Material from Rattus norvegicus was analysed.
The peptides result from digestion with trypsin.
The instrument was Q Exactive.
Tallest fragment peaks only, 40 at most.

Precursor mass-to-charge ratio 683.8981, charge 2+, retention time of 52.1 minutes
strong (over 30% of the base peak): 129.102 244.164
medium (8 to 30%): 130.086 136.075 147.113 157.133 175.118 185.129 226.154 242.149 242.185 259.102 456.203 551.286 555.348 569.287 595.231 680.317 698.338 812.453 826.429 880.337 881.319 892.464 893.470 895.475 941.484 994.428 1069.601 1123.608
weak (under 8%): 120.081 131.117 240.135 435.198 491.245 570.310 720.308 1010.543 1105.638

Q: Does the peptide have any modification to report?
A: Modifications to report: none.

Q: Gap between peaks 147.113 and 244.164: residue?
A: The gap is 97.051, which matches proline (P), residue mass 97.053.

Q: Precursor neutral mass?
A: It comes to 1365.782 Da, via (m/z − 1.00728) × 2.

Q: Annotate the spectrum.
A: 129.102 y1-H2O | 130.086 y1-NH3 | 147.113 y1 | 157.133 a2 | 185.129 b2 | 226.154 y2-H2O | 244.164 y2 | 555.348 b5 | 812.453 y7 | 941.484 y8 | 1010.543 b9 | 1069.601 y9 | 1105.638 b10-H2O

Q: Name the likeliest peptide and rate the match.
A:
1) LAIKEPDDKIPK [99%]